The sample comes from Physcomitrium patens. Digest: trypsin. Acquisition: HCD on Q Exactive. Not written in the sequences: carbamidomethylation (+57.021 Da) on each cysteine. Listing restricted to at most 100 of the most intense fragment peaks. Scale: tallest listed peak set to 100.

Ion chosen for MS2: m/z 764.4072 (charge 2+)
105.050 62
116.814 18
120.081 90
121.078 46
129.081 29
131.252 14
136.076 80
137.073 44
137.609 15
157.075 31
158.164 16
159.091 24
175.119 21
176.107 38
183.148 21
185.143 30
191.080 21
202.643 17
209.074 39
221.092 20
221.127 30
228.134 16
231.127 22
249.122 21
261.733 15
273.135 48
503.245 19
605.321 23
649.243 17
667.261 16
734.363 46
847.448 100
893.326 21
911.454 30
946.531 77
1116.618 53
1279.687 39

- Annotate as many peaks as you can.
  F immonium 120.081, Y immonium 136.076, y1 175.119, internal-YG 221.092, a2 221.127, b2 249.122, y5 605.321, y6 734.363, y7 847.448, y10 1116.618, y11 1279.687

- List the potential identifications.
  FTYGLVLEEVTTR (0.99)

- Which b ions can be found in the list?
  b2.

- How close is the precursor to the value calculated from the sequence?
  The expected m/z is 764.4063, making the error +1.2 ppm.

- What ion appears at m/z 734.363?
  You are looking at y6 at m/z 734.363, which corresponds to the last 6 residues (EEVTTR), charge 1+.